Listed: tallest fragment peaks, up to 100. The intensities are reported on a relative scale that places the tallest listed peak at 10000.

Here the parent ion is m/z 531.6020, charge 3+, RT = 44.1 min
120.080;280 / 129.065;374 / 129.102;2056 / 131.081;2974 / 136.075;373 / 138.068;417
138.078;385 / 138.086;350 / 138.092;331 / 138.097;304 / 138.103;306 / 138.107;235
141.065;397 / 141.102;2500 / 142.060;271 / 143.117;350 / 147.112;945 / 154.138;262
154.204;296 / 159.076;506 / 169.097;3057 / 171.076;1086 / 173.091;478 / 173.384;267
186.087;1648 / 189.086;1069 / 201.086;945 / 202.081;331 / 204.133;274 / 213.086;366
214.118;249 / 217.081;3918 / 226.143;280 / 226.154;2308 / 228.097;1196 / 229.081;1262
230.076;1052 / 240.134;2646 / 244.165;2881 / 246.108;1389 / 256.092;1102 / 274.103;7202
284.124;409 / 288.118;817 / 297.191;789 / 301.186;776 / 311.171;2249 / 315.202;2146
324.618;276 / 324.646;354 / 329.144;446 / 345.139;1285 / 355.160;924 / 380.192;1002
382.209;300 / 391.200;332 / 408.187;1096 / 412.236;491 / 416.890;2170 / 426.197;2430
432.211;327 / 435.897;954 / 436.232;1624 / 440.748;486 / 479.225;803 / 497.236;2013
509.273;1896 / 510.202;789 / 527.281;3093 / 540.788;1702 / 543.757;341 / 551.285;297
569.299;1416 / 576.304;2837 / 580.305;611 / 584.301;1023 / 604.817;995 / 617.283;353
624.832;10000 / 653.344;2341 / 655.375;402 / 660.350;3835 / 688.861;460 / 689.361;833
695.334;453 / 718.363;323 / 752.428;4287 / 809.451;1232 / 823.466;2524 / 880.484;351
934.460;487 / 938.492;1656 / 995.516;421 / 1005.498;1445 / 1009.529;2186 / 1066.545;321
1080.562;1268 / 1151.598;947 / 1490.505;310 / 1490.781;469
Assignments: 129.102 y1-H2O | 131.081 a1 | 141.102 internal AP-CO | 147.112 y1 | 159.076 b1 | 169.097 internal AP | 213.086 internal PD | 214.118 internal AAA | 226.154 y2-H2O | 240.134 internal APA | 244.165 y2 | 246.108 a2 | 256.092 b2-H2O | 274.103 b2 | 284.124 internal DAP | 297.191 y3-H2O | 311.171 internal APAA | 315.202 y3 | 329.144 internal AAAD | 345.139 b3 | 355.160 internal DAPA | 412.236 y8++ | 416.890 y13+++ | 426.197 internal PAAAD | 497.236 internal PAAADA | 509.273 y5-H2O | 527.281 y5 | 540.788 y11++ | 576.304 y12++ | 624.832 y13++ | 655.375 y6 | 660.350 y14++ | 752.428 y7 | 823.466 y8 | 938.492 y9 | 1009.529 y10 | 1080.562 y11 | 1151.598 y12
Match: (cam)-TDAPAAADAPKPDAPK
Reliability: fair, 80%
Also possible: -
Precursor neutral mass: 1591.784 Da

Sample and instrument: The sample originates from Triticum aestivum. Conditions of this sample: material: leaf. Digested with trypsin. The instrument used was Orbitrap Fusion.